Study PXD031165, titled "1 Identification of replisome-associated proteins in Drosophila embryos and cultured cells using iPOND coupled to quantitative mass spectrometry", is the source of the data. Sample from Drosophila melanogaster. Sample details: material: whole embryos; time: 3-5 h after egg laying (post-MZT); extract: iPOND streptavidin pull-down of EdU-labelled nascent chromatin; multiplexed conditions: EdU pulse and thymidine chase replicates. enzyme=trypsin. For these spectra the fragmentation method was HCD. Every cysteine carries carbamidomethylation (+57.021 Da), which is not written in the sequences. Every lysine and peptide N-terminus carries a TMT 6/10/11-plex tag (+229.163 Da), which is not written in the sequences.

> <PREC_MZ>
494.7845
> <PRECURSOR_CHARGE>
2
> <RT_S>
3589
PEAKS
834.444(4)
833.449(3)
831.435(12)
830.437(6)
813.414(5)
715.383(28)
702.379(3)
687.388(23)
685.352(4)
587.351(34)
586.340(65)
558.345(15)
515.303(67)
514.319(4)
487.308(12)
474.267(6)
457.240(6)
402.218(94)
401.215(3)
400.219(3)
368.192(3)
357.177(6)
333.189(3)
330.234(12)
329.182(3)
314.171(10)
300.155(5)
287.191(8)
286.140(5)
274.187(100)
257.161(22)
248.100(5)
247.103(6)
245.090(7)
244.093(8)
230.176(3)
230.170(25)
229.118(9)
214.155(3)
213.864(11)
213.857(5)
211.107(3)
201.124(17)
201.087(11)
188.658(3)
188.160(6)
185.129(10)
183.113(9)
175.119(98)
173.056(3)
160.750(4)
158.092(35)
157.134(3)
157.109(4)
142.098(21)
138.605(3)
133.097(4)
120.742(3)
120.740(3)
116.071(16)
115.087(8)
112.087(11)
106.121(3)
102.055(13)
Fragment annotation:
274.187	y2
175.119	y1
402.218	b2
515.303	b3
586.340	b4
158.092	y1-NH3
587.351	y5
715.383	b5
230.170	whole tag
687.388	a5
257.161	y2-NH3
201.124	internal-DL-CO
558.345	a4
102.055	imm. E
487.308	a3
201.087	internal-AE
112.087	imm. R-NH3
314.171	internal-LAE
185.129	internal-LA
229.118	internal-DL
287.191	b1
457.240	y4-NH3
474.267	y4
300.155	internal-DLA
157.109	y1-H2O
685.352	y6-NH3
157.134	internal-LA-CO
702.379	y6
Best candidate: GDLAEVR
Assignment confidence: almost certain
Mass error: -0.8 ppm; Matched intensity: 78%; Cleavages seen: 6 of 6; From protein: Large ribosomal subunit protein uL10 (RpLP0, P19889); Taxon: Drosophila melanogaster